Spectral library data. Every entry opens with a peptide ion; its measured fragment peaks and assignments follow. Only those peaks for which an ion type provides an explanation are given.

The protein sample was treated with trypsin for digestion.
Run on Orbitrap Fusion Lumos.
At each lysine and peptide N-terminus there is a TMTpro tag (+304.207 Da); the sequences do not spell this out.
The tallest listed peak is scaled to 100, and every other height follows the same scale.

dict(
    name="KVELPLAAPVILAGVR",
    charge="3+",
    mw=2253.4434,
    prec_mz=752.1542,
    mz_values=np.array([305.2140,310.2110,353.2188,369.2625,418.7979,423.2970,483.3186,539.8589,549.3358,588.3842,628.4106,644.9293,680.4459,715.9655,814.0202,824.5331,895.5723,966.6100,1078.7107,1176.7438,1289.8313,1418.8698,1517.9313]),
    intensity_values=np.array([31,8,8,17,10,8,83,95,12,20,11,50,45,32,9,65,25,42,11,100,25,20,17]),
    ion=["intact tag","internal PVI","internal PLAA","b1^2","b2^2","internal PVIL","b3^2","b4^2","internal PLAAPV","b5^2","y6","b6^2","b7^2","b8^2","b10^2","y8","y9","y10","b4","y12","y13","y14","y15"]
)
Confidence: 99%

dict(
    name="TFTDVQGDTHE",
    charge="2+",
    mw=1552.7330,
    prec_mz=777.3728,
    mz_values=np.array([110.0712,211.1189,239.1136,267.1090,285.1192,301.1139,305.2148,368.1567,378.2666,386.1668,406.2627,501.1927,540.2023,553.3310,558.2137,654.3760,668.2635,669.2457,686.2715,694.8427,703.8455,768.3699,769.4056,785.3398,840.4760,868.4732,900.3682,996.5330,1001.4144,1053.5516,1148.4771,1150.5576,1151.5526,1168.5798,1241.6285,1251.6102,1269.6295]),
    intensity_values=np.array([56,7,24,11,76,5,5,7,3,41,20,5,5,14,21,13,7,14,8,7,9,18,100,20,3,52,4,28,6,7,3,3,4,52,5,16,28]),
    ion=["imm H","internal TH-CO","internal TH","y2-H2O","y2","internal QGD","intact tag","y3-H2O","a1","y3","b1","y4","y5-H2O","b2","y5","b3","y6-H2O","y6-NH3","y6","b10-H2O^2","b10^2","precursor-H2O^2","b4","y7","a5","b5","y8","b6","y9","b7","y10","b8-H2O","b8-NH3","b8","a9","b9-H2O","b9"]
)
Confidence: 99%